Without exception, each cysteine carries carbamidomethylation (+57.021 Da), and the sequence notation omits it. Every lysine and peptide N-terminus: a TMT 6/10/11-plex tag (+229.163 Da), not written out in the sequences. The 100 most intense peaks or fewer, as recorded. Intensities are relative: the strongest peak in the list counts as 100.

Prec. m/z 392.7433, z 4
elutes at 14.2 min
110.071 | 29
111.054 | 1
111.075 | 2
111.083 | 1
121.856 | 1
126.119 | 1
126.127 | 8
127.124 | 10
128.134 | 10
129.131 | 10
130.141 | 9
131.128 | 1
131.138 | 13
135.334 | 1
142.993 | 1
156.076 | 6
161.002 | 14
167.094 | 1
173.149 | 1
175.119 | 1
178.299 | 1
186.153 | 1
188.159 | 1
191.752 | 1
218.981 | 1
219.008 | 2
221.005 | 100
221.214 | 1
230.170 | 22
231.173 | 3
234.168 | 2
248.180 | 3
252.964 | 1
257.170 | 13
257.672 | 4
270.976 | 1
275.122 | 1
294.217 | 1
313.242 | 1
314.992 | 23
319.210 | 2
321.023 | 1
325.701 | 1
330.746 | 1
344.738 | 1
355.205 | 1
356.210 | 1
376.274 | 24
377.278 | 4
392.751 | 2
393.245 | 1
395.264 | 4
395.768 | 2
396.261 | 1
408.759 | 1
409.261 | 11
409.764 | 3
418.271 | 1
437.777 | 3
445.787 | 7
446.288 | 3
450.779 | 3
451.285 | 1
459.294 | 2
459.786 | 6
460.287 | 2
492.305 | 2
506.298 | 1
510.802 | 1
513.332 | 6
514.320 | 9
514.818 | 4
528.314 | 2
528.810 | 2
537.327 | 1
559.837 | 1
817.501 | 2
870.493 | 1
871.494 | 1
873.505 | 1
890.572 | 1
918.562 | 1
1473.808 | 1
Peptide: KTETHHK
Reliability: firm, 99%
Runners-up: none in contention
Molecular formula: C61[13C]12H121N16[15N]3O18
Calculated monoisotopic mass: 1566.9451 Da
Precursor error: -0.6 ppm
Protein: Histone H2A type 1-K (H2ac15, Q8CGP7)
Species: Mus musculus
Neutral mass: 1566.944 Da
Residues the ladder does not order: none
Fragment matches: 110.071 is immonium H, 111.075 is immonium H+i, 126.119 is reporter ion, 126.127 is reporter ion, 127.124 is reporter ion, 128.134 is reporter ion, 129.131 is reporter ion, 130.141 is reporter ion, 131.138 is reporter ion, 230.170 is cleaved tag, 231.173 is cleaved tag+i, 257.170 is y2²⁺, 257.672 is y2²⁺+i, 294.217 is b1²⁺, 325.701 is y3²⁺, 344.738 is b2²⁺, 376.274 is y1, 377.278 is y1+i, 409.261 is b3²⁺, 409.764 is b3²⁺+i, 450.779 is b4-H2O²⁺, 451.285 is b4-H2O²⁺+i, 459.786 is b4²⁺, 460.287 is b4²⁺+i, 513.332 is y2, 528.314 is b5²⁺, 890.572 is a4, 918.562 is b4

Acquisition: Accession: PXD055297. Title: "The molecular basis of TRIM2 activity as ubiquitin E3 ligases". The study covers Homo sapiens and Mus musculus. Digestion: trypsin. Fragmentation by HCD.